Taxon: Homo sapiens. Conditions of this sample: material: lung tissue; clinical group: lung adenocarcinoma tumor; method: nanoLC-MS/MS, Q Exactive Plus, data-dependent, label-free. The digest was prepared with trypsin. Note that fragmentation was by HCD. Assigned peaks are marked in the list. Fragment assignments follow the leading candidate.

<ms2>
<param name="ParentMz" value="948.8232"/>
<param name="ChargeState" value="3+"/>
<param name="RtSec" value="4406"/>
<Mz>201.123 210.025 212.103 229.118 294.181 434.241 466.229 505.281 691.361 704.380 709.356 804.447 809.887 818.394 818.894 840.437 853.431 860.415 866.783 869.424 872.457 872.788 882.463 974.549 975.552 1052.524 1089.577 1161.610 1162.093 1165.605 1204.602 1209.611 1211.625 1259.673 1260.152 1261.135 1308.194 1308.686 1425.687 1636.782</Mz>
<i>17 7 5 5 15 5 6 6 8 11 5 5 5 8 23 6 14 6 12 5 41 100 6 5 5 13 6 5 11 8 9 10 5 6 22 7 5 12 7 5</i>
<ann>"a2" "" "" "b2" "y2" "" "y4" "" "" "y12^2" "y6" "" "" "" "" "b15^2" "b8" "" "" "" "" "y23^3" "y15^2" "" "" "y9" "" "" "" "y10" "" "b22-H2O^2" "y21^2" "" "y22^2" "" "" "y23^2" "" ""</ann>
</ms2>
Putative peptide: DLPPDTTLLDLQN[Deamidated]NKITEIKDGDFK (confidence 60%); or DLPPDTTLLDLQ[Deamidated]NNKITEIKDGDFK (confidence 20%); or DLPPDTTLLDLQNN[Deamidated]KITEIKDGDFK (confidence 10%)
Localization is not certain.
From protein: Decorin (DCN, P07585)
Position in protein: 78-102
Species: Homo sapiens
Measured neutral mass: 2843.448 Da